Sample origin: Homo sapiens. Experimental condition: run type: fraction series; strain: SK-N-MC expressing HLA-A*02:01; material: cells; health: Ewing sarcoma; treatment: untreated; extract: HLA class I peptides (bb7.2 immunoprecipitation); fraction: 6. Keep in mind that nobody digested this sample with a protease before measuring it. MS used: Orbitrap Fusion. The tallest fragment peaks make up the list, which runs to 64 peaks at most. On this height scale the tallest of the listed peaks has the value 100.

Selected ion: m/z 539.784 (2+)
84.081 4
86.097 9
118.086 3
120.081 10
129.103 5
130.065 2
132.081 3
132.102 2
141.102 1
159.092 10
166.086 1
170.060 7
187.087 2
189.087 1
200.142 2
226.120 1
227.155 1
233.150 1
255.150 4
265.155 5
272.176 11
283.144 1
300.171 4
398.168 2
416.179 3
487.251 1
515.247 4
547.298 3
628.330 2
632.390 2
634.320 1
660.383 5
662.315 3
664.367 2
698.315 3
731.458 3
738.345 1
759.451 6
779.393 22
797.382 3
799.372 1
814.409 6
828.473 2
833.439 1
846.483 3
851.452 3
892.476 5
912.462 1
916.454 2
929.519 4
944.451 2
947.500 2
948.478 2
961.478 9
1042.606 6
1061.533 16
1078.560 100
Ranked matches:
1) WIDDKGVFV - 99%
Share of listed intensity explained: 65% | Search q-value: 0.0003 | Source protein: Integrator complex assembly factor WDR73 (WDR73, Q6P4I2) | Protein's organism: Homo sapiens | Observed mass: 1077.553 Da
Explained peaks: 1078.56 (precursor); 779.39 (y7); 272.18 (a2); 120.08 (Imm-F); 159.09 (Imm-W); 961.48 (b8); 86.10 (Imm-L/I); 814.41 (b7); 265.16 (y2); 892.48 (y8); 84.08 (Imm-K-NH3); 300.17 (b2); 797.38 (b7-NH3); 118.09 (y1); 698.32 (b6-NH3); 416.18 (int. DDKG); 664.37 (y6); 944.45 (b8-NH3)